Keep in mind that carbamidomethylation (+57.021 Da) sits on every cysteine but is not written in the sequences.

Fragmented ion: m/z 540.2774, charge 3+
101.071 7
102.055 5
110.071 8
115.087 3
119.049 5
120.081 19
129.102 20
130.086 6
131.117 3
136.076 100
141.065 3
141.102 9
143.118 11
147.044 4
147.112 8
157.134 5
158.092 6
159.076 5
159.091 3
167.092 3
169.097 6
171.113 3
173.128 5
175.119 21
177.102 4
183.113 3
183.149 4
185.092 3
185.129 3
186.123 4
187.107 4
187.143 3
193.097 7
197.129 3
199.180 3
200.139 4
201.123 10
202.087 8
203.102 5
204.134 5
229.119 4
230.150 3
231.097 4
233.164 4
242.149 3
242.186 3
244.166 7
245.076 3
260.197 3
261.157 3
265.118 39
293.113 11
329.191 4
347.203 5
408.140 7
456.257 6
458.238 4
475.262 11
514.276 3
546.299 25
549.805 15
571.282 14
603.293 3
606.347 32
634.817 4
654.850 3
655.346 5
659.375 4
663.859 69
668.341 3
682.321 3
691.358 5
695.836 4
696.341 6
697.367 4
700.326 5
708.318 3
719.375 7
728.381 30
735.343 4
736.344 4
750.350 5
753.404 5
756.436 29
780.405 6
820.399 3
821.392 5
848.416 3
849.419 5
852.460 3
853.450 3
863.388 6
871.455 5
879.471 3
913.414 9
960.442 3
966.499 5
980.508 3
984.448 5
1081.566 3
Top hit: YEDLARDPLAQTAR
Chance of being right: 99%
Modifications: none
Elemental formula: C69H111N21O24
Calculated monoisotopic mass: 1617.8111 Da
Bond coverage: 11 of 13
From protein: Sulfotransferase (CHST4, A0A3Q2HU28)
Residues: 279-292
Precursor neutral mass: 1617.810 Da
Order not shown by the fragments: A5-R6, T12-A13
What each peak is: [(101.071, "immonium Q"), (102.055, "immonium E"), (136.076, "immonium Y"), (157.134, "int(LA-28)"), (158.092, "y1-17"), (175.119, "y1"), (185.129, "int(LA)"), (201.123, "int(DL-28)"), (229.119, "int(DL)"), (245.076, "int(ED)"), (265.118, "a2"), (293.113, "b2"), (329.191, "y3-18"), (347.203, "y3"), (408.140, "b3"), (456.257, "int(DLAR)"), (458.238, "y4-17"), (475.262, "y4"), (546.299, "y5"), (549.805, "y10^2"), (606.347, "y11^2"), (654.850, "y12-18^2"), (655.346, "y12-17^2"), (663.859, "y12^2"), (719.375, "y13-18^2"), (728.381, "y13^2"), (756.436, "y7"), (853.450, "y8-18"), (863.388, "b7"), (871.455, "y8"), (960.442, "b8"), (1081.566, "y10-17")]

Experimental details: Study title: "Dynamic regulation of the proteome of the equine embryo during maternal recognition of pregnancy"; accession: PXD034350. Taxonomy: Equus caballus. The study examines how the proteome and transcriptome of the equine embryo change during maternal recognition of pregnancy. Embryos were collected by uterine flushing from mares on days 10 to 13 after ovulation, and proteins were compared mainly between small (≤5 mm) and large (≥7 mm) embryos. Experimental condition: material: embryo (conceptus). The protease used was trypsin. Note that the data were acquired on Q Exactive HF with HCD fragmentation.